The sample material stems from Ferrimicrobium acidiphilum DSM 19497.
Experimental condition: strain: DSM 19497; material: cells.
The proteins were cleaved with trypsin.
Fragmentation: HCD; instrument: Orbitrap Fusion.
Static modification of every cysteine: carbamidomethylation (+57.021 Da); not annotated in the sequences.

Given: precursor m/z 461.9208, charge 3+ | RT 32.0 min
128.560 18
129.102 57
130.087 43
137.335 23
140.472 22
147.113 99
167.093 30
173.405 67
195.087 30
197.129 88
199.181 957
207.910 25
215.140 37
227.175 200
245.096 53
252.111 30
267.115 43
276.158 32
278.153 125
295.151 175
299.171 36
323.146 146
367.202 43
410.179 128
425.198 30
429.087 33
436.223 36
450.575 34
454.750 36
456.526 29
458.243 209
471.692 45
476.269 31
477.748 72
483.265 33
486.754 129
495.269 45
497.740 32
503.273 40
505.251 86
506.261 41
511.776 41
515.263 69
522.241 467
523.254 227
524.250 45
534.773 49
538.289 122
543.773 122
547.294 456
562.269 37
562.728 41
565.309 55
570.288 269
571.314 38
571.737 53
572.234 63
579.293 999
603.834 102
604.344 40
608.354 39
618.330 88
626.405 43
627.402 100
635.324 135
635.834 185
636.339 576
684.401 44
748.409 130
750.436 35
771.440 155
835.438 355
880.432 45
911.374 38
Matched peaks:
m/z 147.113: y1 +K
m/z 278.153: y2 +M
m/z 522.241: y4 +PM[Oxidation]
m/z 635.324: y5 +L
m/z 748.409: y6 +L
m/z 835.438: y7 +S
m/z 486.754: y8++ +H
m/z 515.263: y9++ +G
m/z 543.773: y10++ +G
m/z 579.293: y11++ +A
m/z 635.834: y12++ +I
m/z 227.175: b2 +LI
m/z 636.339: b7
m/z 129.102: y1-H2O
m/z 130.087: y1-NH3
m/z 458.243: y4-CH4SO
m/z 771.440: y7-CH4SO
m/z 477.748: y8-H2O++
m/z 483.265: y9-CH4SO++
m/z 506.261: y9-H2O++
m/z 511.776: y10-CH4SO++
m/z 534.773: y10-H2O++
m/z 547.294: y11-CH4SO++
m/z 570.288: y11-H2O++
m/z 603.834: y12-CH4SO++
m/z 618.330: b7-H2O
m/z 199.181: a2
m/z 608.354: a7
m/z 167.093: internal GH-CO
m/z 195.087: internal GH
m/z 245.096: internal PM[Oxidation]
m/z 252.111: internal GGH
m/z 299.171: internal IAGG
m/z 323.146: internal AGGH
Proposed peptide: LIAGGHSLLPM[Oxidation]MK
ID confidence: 0.90
Also possible: LIAGGHSLLPMM[Oxidation]K [0.10]
Too few site-determining ions to place the modification firmly.
Modifications: oxidation on M11 | Chemical formula: C61H106N16O16S2 | Precursor mass error: -0.6 ppm | Explained intensity: 75% | Source protein: Carbon monoxide dehydrogenase medium chain (cutM2, A0A0D8FV11) | Position in protein: 31-43 | Taxon: Ferrimicrobium acidiphilum | Order taken from the database: P10-M11